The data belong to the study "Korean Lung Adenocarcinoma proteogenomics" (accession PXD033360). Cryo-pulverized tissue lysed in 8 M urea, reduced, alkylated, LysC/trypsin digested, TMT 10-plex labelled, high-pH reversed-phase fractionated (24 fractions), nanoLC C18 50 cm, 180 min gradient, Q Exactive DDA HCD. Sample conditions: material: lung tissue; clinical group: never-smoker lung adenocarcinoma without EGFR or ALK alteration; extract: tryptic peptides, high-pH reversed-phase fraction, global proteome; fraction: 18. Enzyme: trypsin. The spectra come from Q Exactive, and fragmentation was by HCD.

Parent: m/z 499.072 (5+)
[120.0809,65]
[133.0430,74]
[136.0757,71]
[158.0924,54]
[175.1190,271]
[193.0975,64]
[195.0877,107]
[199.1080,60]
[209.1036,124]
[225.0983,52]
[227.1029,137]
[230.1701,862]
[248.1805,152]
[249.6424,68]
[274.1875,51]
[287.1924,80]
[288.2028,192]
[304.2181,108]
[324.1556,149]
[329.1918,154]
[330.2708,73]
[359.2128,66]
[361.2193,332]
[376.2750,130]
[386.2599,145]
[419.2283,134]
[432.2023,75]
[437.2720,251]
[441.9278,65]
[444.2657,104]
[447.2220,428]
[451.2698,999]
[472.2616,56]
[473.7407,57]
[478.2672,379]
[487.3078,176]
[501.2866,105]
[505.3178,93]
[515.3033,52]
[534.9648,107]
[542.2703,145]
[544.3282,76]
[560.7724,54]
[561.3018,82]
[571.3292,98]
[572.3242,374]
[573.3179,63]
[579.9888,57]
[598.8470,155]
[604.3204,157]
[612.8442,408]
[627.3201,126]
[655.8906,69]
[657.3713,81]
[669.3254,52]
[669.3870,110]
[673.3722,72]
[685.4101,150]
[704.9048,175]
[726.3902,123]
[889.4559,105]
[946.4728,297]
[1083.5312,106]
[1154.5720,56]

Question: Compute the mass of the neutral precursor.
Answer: Using (m/z − 1.00728) × 5, the mass is 2490.324 Da.

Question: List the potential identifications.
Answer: {"[TMT6plex]-GC[Carbamidomethyl]PK[TMT6plex]PPEIAHGYVEHSVR": "99%"}

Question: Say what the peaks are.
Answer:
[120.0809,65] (?)
[133.0430,74] (Imm-C(cam))
[136.0757,71] (Imm-Y)
[158.0924,54] (y1-NH3)
[175.1190,271] (y1)
[193.0975,64] (?)
[195.0877,107] (HG internal)
[199.1080,60] (PE-CO internal)
[209.1036,124] (AH internal)
[225.0983,52] (HS internal)
[227.1029,137] (PE internal)
[230.1701,862] (cleaved tag)
[248.1805,152] (?)
[249.6424,68] (y4^2)
[274.1875,51] (y2)
[287.1924,80] (b1)
[288.2028,192] (?)
[304.2181,108] (?)
[324.1556,149] (PPE internal)
[329.1918,154] (?)
[330.2708,73] (?)
[359.2128,66] (?)
[361.2193,332] (y3)
[376.2750,130] (?)
[386.2599,145] (?)
[419.2283,134] (a2)
[432.2023,75] (?)
[437.2720,251] (?)
[441.9278,65] (?)
[444.2657,104] (?)
[447.2220,428] (b2)
[451.2698,999] (b4^2)
[472.2616,56] (?)
[473.7407,57] (y8^2)
[478.2672,379] (?)
[487.3078,176] (?)
[501.2866,105] (?)
[505.3178,93] (?)
[515.3033,52] (?)
[534.9648,107] (b11^3)
[542.2703,145] (y9^2)
[544.3282,76] (?)
[560.7724,54] (?)
[561.3018,82] (?)
[571.3292,98] (?)
[572.3242,374] (?)
[573.3179,63] (?)
[579.9888,57] (?)
[598.8470,155] (?)
[604.3204,157] (?)
[612.8442,408] (b7^2)
[627.3201,126] (y5)
[655.8906,69] (?)
[657.3713,81] (?)
[669.3254,52] (?)
[669.3870,110] (b8^2)
[673.3722,72] (?)
[685.4101,150] (?)
[704.9048,175] (b9^2)
[726.3902,123] (y6)
[889.4559,105] (y7)
[946.4728,297] (y8)
[1083.5312,106] (y9)
[1154.5720,56] (y10)

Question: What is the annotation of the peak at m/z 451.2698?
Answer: The ion b4^2 gives the peak at m/z 451.2698; it corresponds to the first 4 residues (GCPK), charge 2+.